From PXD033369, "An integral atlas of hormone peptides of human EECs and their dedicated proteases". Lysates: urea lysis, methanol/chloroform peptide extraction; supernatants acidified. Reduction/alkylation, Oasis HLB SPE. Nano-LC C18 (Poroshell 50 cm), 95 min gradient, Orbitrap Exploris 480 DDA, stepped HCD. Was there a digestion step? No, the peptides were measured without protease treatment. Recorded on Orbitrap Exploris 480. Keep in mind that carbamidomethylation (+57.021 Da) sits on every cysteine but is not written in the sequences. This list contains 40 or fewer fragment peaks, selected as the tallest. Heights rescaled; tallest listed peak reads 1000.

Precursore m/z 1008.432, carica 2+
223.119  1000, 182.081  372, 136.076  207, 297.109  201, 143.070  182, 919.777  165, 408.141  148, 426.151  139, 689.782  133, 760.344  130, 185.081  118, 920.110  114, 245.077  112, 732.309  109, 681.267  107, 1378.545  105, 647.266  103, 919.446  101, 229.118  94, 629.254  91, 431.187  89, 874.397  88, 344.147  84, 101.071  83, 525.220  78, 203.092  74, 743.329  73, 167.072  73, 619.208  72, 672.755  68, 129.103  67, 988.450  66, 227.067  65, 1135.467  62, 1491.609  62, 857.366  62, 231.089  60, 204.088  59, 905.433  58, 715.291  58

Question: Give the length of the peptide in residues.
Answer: 17 amino acid residues.

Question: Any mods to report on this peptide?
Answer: Yes, modified as follows: oxidation on M10.

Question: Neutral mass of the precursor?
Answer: The neutral mass is 2014.849 Da, from (m/z − 1.00728) × 2.

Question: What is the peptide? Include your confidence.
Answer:
  TSQNSELNNM(+15.99)QDLVEDY 0.99

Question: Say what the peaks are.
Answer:
- y1+, 182.081
- imm(Y), 136.076
- y2+, 297.109
- y3-H2O+, 408.141
- y3+, 426.151
- b7+, 760.344
- internal ED, 245.077
- b12+, 1378.545
- b6+, 647.266
- internal DL, 229.118
- b6-H2O+, 629.254
- b4+, 431.187
- b8+, 874.397
- internal VED, 344.147
- imm(Q), 101.071
- y4+, 525.220
- b7-NH3+, 743.329
- b9+, 988.450
- internal ED-H2O, 227.067
- b10+, 1135.467
- b13+, 1491.609
- b8-NH3+, 857.366

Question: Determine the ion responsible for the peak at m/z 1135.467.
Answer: It is b10+ at m/z 1135.467: the first 10 residues (TSQNSELNNM), charge 1+.

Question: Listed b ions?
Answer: b4, b6, b7, b8, b9, b10, b12 and b13.

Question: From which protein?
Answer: Keratin, type II cytoskeletal 2 epidermal (KRT2, P35908), residues 248 to 264.

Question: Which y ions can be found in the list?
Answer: y1, y2, y3 and y4.